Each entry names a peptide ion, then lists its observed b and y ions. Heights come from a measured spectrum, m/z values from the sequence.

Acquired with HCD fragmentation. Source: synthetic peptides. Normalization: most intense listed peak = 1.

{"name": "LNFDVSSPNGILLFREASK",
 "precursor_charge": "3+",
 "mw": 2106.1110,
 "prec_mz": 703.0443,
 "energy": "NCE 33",
 "peak_mz": [147.113,228.134,234.145,305.182,375.203,490.230,567.338,589.298,590.326,624.359,672.885,716.401,737.394,759.917,809.452,850.478,866.965,940.499,963.562,997.521,1133.668,1344.763,1431.795],
 "int": [0.20,1.00,0.17,0.04,0.06,0.04,0.03,0.04,0.10,0.04,0.85,0.67,0.24,0.49,0.32,0.26,0.30,0.33,0.47,0.05,0.15,0.23,0.05],
 "label": ["y1","b2","y2","y3","b3","b4","y10^2","b5","y5","y11^2","y12^2","y13^2","y6","y14^2","y15^2","y7","y16^2","y17^2","y8","y18^2","y10","y12","y13"]}

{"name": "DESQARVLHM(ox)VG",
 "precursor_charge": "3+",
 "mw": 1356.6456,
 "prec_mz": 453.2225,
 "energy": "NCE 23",
 "peak_mz": [175.108,245.077,322.143,332.109,344.156,414.231,449.750,459.202,513.779,518.762,557.295,572.286,592.280,621.817,641.814,671.354],
 "int": [0.02,0.22,0.03,0.01,0.01,0.03,0.10,0.02,0.08,0.01,1.00,0.01,0.02,0.05,0.01,0.01],
 "label": ["y2","b2","y3","b3","b6^2","y7^2","y8^2","y4","y9^2","b9^2","y10^2","y5","b10^2","y11^2","b11^2","y6"]}

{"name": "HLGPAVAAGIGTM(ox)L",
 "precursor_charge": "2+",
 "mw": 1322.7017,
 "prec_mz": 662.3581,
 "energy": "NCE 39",
 "peak_mz": [132.102,251.150,279.137,308.172,323.687,359.206,380.185,387.716,405.224,437.206,444.259,472.769,476.262,550.291,575.330,607.312,646.367,717.404,774.426,887.510,944.531,1045.579],
 "int": [0.04,0.97,0.78,0.18,0.23,0.24,0.11,0.19,0.02,0.06,0.03,0.02,0.19,0.02,0.47,0.02,0.41,0.24,1.00,0.18,0.14,0.04],
 "label": ["y1","b2","y2","b3","b7^2","b8^2","y3","b9^2","b4","y4","b10^2","b11^2","b5","y5","b6","y6","b7","b8","b9","b10","b11","b12"]}

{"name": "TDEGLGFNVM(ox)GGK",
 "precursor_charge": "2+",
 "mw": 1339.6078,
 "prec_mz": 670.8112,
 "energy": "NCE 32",
 "peak_mz": [147.113,204.134,217.082,261.156,346.124,384.689,403.146,408.191,413.200,469.742,507.260,516.230,562.774,573.251,621.302,720.320,768.371,825.392,834.363,933.431,938.476,995.498,1124.541,1239.567],
 "int": [0.03,0.03,0.70,0.20,0.14,0.01,0.25,0.30,0.01,0.02,0.12,0.05,0.01,0.02,0.27,0.01,0.21,1.00,0.01,0.01,0.13,0.30,0.08,0.02],
 "label": ["y1","y2","b2","y3","b3","y7^2","b4","y4","y8^2","y9^2","y5","b5","y11^2","b6","y6","b7","y7","y8","b8","b9","y9","y10","y11","y12"]}

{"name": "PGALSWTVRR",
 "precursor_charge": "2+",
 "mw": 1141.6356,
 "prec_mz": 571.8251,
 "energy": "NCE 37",
 "peak_mz": [155.081,175.119,226.119,339.203,402.727,459.269,494.788,523.299,531.336,612.314,717.415,804.448,917.532,968.531,1045.590],
 "int": [0.43,1.00,0.99,0.12,0.09,0.08,0.11,0.17,0.09,0.04,0.07,0.24,0.06,0.13,0.05],
 "label": ["b2","y1","b3","b4","y6^2","y7^2","y8^2","y9^2","y4","b6","y5","y6","y7","b9","y9"]}

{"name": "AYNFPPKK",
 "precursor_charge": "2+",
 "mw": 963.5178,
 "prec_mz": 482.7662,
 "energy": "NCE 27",
 "peak_mz": [147.113,235.108,275.208,308.694,349.151,365.716,372.261,447.248,469.313,496.219,593.272,616.382,730.425,818.420,893.488],
 "int": [0.11,0.34,0.03,0.01,0.32,0.09,0.10,0.19,1.00,0.07,0.02,0.33,0.87,0.01,0.05],
 "label": ["y1","b2","y2","y5^2","b3","y6^2","y3","y7^2","y4","b4","b5","y5","y6","b7","y7"]}

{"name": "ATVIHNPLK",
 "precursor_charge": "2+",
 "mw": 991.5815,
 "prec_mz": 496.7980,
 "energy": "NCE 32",
 "peak_mz": [147.113,173.092,260.197,272.160,304.679,318.677,357.250,361.221,367.203,385.245,410.756,461.279,471.293,522.303,608.352,636.346,721.436,733.399,820.504,846.483,921.552],
 "int": [0.39,0.48,0.07,0.12,0.24,0.04,0.52,0.36,0.02,0.04,0.43,0.30,0.50,0.12,1.00,0.43,0.88,0.06,0.53,0.08,0.05],
 "label": ["y1","b2","y2","b3","y5^2","b6^2","y3","y6^2","b7^2","b4","y7^2","y8^2","y4","b5","y5","b6","y6","b7","y7","b8","y8"]}

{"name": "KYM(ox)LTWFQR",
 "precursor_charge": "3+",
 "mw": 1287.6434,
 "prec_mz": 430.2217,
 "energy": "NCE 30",
 "peak_mz": [175.119,220.104,225.627,292.166,303.178,318.666,327.170,439.201,450.246,552.285,636.325,653.333,737.373],
 "int": [0.29,0.02,0.09,0.02,0.36,0.03,0.03,0.15,1.00,0.18,0.68,0.08,0.07],
 "label": ["y1","b3^2","y3^2","b2","y2","y4^2","b5^2","b3","y3","b4","y4","b5","y5"]}

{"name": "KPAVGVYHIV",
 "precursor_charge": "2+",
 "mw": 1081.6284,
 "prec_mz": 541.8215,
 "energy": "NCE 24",
 "peak_mz": [118.086,226.155,231.170,297.192,368.229,396.261,426.740,453.282,477.774,483.282,531.293,552.350,630.361,687.382,715.414,786.451,852.473,857.488,954.541],
 "int": [0.03,0.07,0.13,0.02,0.05,0.06,0.88,0.01,0.20,1.00,0.05,0.03,0.01,0.10,0.09,0.04,0.39,0.09,0.21],
 "label": ["y1","b2","y2","b3","y3","b4","b8^2","b5","y9^2","b9^2","y4","b6","y5","y6","b7","y7","b8","y8","y9"]}